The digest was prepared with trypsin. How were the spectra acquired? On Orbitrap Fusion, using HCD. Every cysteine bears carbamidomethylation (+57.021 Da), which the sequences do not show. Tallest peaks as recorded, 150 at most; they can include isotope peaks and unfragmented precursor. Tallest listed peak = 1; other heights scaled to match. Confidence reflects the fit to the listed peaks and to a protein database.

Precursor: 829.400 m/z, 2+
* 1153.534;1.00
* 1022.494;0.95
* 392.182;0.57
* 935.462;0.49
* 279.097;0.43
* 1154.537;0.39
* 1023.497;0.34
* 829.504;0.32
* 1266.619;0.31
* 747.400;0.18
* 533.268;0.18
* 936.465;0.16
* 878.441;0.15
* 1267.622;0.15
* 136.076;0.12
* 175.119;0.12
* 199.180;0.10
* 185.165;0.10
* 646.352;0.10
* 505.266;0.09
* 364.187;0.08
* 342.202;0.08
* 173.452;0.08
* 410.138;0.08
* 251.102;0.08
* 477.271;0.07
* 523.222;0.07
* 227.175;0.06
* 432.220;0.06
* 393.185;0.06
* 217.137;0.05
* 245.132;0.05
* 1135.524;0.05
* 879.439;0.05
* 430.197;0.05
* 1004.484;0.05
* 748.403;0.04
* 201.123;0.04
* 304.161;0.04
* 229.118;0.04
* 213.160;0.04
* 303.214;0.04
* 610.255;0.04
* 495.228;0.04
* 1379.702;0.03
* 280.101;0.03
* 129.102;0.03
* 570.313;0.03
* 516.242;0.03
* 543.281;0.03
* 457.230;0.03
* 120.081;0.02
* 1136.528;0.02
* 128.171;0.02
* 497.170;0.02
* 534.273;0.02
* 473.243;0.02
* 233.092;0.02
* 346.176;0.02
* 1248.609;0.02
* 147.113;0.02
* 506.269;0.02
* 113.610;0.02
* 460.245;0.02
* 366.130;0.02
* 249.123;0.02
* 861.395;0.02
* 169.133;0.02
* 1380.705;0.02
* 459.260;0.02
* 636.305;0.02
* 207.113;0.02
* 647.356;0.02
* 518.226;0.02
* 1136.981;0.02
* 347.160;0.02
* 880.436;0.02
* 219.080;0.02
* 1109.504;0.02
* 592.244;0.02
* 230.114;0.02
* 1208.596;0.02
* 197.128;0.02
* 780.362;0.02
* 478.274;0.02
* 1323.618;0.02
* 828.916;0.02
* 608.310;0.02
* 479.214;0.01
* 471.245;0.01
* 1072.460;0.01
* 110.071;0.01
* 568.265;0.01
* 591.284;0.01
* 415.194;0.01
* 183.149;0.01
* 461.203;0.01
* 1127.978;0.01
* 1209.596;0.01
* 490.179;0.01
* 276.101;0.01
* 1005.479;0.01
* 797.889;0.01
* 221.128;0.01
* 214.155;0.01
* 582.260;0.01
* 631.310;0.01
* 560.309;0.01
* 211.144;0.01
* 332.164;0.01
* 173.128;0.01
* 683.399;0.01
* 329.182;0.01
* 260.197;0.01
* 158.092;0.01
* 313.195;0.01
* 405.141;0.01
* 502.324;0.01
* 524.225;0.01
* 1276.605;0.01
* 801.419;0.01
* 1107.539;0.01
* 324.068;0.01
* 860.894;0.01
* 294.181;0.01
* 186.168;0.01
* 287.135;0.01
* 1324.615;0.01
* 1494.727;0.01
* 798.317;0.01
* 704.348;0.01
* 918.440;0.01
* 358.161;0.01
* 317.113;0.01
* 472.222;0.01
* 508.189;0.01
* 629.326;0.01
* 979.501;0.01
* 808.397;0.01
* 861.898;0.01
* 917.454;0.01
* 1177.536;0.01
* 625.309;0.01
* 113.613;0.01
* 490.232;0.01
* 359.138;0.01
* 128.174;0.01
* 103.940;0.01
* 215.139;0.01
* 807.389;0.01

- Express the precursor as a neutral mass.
  The calculation (m/z − 1.00728) × 2 returns 1656.785 Da.

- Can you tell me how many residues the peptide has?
  14 amino acid residues.

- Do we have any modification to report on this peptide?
  The answer is no.

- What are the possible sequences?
  YDIIMSGMTITQER (prob. 0.99)

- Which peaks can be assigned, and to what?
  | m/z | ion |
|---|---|
| 136.076 | imm(Y) |
| 158.092 | y1-NH3 |
| 175.119 | y1 |
| 197.128 | int TI-H2O |
| 199.180 | int II-CO |
| 201.123 | int DI-CO |
| 215.139 | int TI |
| 217.137 | int IM-CO |
| 219.080 | int MS |
| 227.175 | int II |
| 229.118 | int DI |
| 230.114 | int TQ |
| 245.132 | int IM |
| 251.102 | a2 |
| 276.101 | int MSG |
| 279.097 | b2 |
| 280.101 | b2 iso1 |
| 287.135 | y2-NH3 |
| 304.161 | y2 |
| 332.164 | int IMS |
| 342.202 | int DII |
| 364.187 | a3 |
| 392.182 | b3 |
| 393.185 | b3 iso1 |
| 415.194 | y3-NH3 |
| 432.220 | y3 |
| 473.243 | int DIIM |
| 477.271 | a4 |
| 478.274 | a4 iso1 |
| 505.266 | b4 |
| 506.269 | b4 iso1 |
| 516.242 | y4-NH3 |
| 533.268 | y4 |
| 534.273 | y4 iso1 |
| 568.265 | y10-H2O^2+ |
| 608.310 | a5 |
| 629.326 | y5-NH3 |
| 636.305 | b5 |
| 646.352 | y5 |
| 647.356 | y5 iso1 |
| 747.400 | y6 |
| 748.403 | y6 iso1 |
| 780.362 | b7 |
| 878.441 | y7 |
| 879.439 | y7 iso1 |
| 880.436 | y7 iso2 |
| 917.454 | y8-H2O |
| 918.440 | y8-NH3 |
| 935.462 | y8 |
| 936.465 | y8 iso1 |
| 1004.484 | y9-H2O |
| 1005.479 | y9-H2O iso1 |
| 1022.494 | y9 |
| 1023.497 | y9 iso1 |
| 1135.524 | y10-H2O |
| 1136.528 | y10-H2O iso1 |
| 1153.534 | y10 |
| 1154.537 | y10 iso1 |
| 1248.609 | y11-H2O |
| 1266.619 | y11 |
| 1267.622 | y11 iso1 |
| 1379.702 | y12 |
| 1380.705 | y12 iso1 |
| 1494.727 | y13 |

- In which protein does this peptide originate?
  Amino acid ABC transporter substrate-binding protein (CFH80_08470, A0A2D3WFB2, Sulfurospirillum cavolei), residues 96 to 109 (not unique: other genes encoding it, 1).